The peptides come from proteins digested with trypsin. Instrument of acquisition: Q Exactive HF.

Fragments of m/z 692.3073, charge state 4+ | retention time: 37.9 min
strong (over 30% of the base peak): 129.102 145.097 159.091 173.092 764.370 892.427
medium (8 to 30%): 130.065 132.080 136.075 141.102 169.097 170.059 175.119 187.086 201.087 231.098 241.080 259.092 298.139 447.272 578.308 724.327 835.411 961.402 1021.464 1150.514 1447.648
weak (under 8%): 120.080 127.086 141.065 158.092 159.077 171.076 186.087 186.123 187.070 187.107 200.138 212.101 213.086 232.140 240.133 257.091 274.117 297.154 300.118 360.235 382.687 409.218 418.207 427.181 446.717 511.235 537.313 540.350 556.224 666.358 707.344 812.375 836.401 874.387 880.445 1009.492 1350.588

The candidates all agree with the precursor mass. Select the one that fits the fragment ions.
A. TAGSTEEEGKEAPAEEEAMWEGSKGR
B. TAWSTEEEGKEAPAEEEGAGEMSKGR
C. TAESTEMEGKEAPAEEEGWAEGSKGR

It's B: TAWSTEEEGKEAPAEEEGAGEMSKGR.

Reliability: high, 99%
Annotated peaks:
141.102: int AP-CO
145.097: a2
158.092: y1-NH3
159.077: int EG-CO
159.091: imm W
169.097: int AP
173.092: b2
175.119: y1
186.087: int GAG
186.123: int GK
187.070: int EG
201.087: int EA
213.086: int TE-H2O
231.098: int TE
232.140: y2
240.133: int APA
241.080: int EE-H2O
259.092: int EE
274.117: int WS
298.139: int EAP
360.235: y3
382.687: y7++
418.207: y8++
427.181: int PAEE
446.717: y9++
447.272: y4
511.235: y10++
556.224: int PAEEE
578.308: y5
707.344: y6
724.327: y14++
764.370: y7
835.411: y8
892.427: y9
1021.464: y10
1150.514: y11
1350.588: y13
1447.648: y14